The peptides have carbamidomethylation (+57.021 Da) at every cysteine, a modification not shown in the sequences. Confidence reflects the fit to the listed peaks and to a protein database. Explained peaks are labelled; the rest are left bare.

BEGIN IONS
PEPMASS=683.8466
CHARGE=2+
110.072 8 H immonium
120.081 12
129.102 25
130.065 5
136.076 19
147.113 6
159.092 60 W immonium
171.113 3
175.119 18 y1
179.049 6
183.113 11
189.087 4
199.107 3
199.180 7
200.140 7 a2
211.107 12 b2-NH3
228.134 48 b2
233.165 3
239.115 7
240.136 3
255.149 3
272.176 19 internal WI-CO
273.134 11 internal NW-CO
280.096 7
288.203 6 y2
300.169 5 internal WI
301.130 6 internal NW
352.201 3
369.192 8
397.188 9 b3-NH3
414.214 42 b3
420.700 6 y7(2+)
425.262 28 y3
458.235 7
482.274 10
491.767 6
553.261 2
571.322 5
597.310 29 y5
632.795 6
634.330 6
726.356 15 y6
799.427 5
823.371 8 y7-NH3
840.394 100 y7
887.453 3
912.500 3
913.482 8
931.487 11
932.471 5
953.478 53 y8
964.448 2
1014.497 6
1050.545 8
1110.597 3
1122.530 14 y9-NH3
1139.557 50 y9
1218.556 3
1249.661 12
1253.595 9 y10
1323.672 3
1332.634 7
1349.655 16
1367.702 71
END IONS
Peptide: LNWINEGDHLR - 99%
PTMs: none | Chemical formula: C60H91N19O18 | Error: -0.2 ppm | Share of listed intensity explained: 62% | Backbone bonds with an ion: 9 of 10 | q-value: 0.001 | Protein match: Arginine kinase 1 (NEMVEDRAFT_v1g79604, A7RER2) | Residues: 243-253 | Protein's organism: Nematostella vectensis | Observed mass: 1365.679 Da | Residues whose order the peaks leave open: G7-D8

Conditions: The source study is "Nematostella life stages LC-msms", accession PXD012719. organism=Nematostella vectensis. The digest was prepared with trypsin. Spectrometer: Q Exactive. These are deconvoluted peaks, so an ion of higher charge, the precursor included, can appear at its 1+ m/z.